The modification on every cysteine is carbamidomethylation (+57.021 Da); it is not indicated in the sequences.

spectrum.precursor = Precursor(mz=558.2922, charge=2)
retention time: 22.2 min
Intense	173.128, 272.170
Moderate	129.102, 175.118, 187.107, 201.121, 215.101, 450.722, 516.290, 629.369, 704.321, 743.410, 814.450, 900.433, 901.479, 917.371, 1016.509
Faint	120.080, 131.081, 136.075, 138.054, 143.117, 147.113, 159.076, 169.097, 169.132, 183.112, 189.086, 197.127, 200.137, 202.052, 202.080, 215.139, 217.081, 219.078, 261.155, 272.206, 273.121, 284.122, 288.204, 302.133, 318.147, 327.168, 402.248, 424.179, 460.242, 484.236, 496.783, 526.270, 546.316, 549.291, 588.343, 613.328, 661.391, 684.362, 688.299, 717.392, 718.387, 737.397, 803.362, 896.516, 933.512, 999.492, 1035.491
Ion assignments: 175.118 (y1 +R); 288.204 (y2 +I); 402.248 (y3 +N); 516.290 (y4 +N); 629.369 (y5 +L); 743.410 (y6 +N); 814.450 (y7 +A); 901.479 (y8 +S); 1016.509 (y9 +D); 215.101 (b2 +VD); 302.133 (b3 +S); 284.122 (b3-H2O); 187.107 (a2); 549.291 (precursor-H2O^2)
Peptide candidates:
#1 VDSANLNNIR | confident
Calculated monoisotopic mass: 1114.5731 Da
Precursor mass error: -2.9 ppm
Explained intensity: 32%
Backbone bonds with an ion: 9 of 9
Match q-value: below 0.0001
Protein: Acetyl-CoA hydrolase (CELE_ZK1320.9, Q09657)
Location: 78-87
Neutral mass: 1114.570 Da
Order not shown by the fragments: none

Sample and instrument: The sample was sourced from Caenorhabditis elegans. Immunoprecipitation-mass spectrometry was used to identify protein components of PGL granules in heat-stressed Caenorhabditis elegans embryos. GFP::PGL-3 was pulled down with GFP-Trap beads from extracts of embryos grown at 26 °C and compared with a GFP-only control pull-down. The sample: material: embryos; treatment: heat stress (26 °C); extract: GFP-Trap immunoprecipitation. The protease here was trypsin. Setup: Orbitrap Exploris 480, HCD.